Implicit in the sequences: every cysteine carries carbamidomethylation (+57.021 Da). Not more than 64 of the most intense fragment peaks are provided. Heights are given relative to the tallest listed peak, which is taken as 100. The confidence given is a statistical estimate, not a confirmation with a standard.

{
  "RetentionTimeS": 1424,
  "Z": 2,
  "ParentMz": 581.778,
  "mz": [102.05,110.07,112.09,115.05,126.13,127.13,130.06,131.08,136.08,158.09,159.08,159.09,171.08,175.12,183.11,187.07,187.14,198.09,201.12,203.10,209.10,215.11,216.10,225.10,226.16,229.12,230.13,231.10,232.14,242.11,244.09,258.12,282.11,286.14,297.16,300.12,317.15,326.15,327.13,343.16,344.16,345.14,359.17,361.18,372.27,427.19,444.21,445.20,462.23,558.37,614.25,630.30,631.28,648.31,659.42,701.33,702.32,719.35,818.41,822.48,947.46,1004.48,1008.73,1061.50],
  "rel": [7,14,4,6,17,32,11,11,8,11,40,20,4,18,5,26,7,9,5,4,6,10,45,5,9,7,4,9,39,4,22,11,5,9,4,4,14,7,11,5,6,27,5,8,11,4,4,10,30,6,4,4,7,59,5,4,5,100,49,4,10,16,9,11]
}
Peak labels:
immonium E	102.05
immonium R-NH3	112.09
int(GG)	115.05
a2+	131.08
y1-NH3+	158.09
b2+	159.08
immonium W	159.09
y1+	175.12
int(GE)	187.07
b3-H2O+	198.09
int(EV-CO)	201.12
int(TE-CO)	203.10
y2-NH3+	215.11
b3+	216.10
int(EV)	229.12
int(AW-CO)	230.13
int(TE)	231.10
y2+	232.14
int(GGE)	244.09
int(AW)	258.12
int(GEV)	286.14
a4+	317.15
b4-H2O+	327.13
int(GGEV)	343.16
y3-NH3+	344.16
b4+	345.14
int(AWT)	359.17
y3+	361.18
b5+	444.21
y4-NH3+	445.20
y4+	462.23
y5-H2O+	630.30
y5-NH3+	631.28
y5+	648.31
y6-NH3+	702.32
y6+	719.35
y7+	818.41
y8+	947.46
y9+	1004.48
y10+	1061.50
Peptide: TGGEVAWTEGR
Conf.: 99%
Elemental formula: C49H75N15O18
Calculated monoisotopic mass: 1161.5415 Da
Explained intensity: 79%
Bond coverage: 10 of 10
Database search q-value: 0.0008
Protein match: Acetyl-coenzyme A synthetase (acs, A0AA45L1I1)
Protein's organism: Actinosynnema pretiosum
Stretches of unproven order: none

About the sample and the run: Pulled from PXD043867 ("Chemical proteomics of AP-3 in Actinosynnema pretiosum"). The origin of the sample is Actinosynnema pretiosum. Protein digestion was performed with trypsin. For these measurements the instrument was Orbitrap Fusion Lumos and fragmentation was done by HCD.